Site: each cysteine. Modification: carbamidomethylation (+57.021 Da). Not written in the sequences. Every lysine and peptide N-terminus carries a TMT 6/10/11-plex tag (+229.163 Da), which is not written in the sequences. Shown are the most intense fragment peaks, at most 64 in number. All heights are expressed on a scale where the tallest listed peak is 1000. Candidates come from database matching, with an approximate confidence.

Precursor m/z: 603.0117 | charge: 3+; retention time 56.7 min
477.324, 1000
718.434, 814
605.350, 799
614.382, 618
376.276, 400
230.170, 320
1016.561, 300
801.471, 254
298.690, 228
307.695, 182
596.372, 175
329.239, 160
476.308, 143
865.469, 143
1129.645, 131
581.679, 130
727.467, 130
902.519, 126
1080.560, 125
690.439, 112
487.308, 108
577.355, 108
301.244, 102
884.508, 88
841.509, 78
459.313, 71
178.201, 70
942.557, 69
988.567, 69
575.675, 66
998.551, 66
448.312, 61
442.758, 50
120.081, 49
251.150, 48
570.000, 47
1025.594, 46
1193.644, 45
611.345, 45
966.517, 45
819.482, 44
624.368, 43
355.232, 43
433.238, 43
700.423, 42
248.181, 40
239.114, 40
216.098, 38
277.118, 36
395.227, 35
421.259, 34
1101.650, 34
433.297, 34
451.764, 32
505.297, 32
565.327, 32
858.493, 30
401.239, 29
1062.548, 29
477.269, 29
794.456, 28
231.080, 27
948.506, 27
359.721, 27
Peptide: VFELM[+15.9949]TNLHTK - 99%
Mods: oxidation on M5
Molecular formula: C76[13C]8H137N17[15N]2O22S
Monoisotopic mass: 1806.0115 Da
Source protein: Proteasome activator complex subunit 1 (Psme1, P97371)
Protein's organism: Mus musculus
Fragment ions:
376.276,y1
477.324,y2
614.382,y3
307.695,y3²⁺
727.467,y4
841.509,y5
421.259,y5²⁺
942.557,y6
329.239,b1
476.308,b2
605.350,b3
718.434,b4
865.469,b5
966.517,b6
1080.560,b7
1193.644,b8
459.313,y2-H2O
596.372,y3-H2O
298.690,y3-H2O²⁺
355.232,y4-H2O²⁺
1025.594,y7-CH4SO
700.423,b4-H2O
801.471,b5-CH4SO
902.519,b6-CH4SO
948.506,b6-H2O
1016.561,b7-CH4SO
1062.548,b7-H2O
1129.645,b8-CH4SO
301.244,a1
448.312,a2
577.355,a3
690.439,a4
581.679,p-CH4SO³⁺
216.098,internal TN
239.114,internal HT
251.150,internal LH
277.118,internal FE
120.081,Imm-F
230.170,tag ion

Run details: Source organism: Mus musculus. Liver lysed in 8 M urea/TEAB, digested with LysC and trypsin, TMT 10-plex labelled, basic pH reverse-phase fractionation into 24 fractions, each run 2 h on Easy nLC 1200 with Orbitrap Fusion Lumos, HCD MS2. The sample: run type: fraction series; material: liver; genotype: Hlcs floxed; time: 24 h fasted; tmt mix: eGFP-injected control and iCre-injected Hlcs liver knockout; fraction: 11. The digesting enzyme was trypsin. Spectra were acquired by HCD fragmentation; the instrument was Orbitrap Fusion Lumos.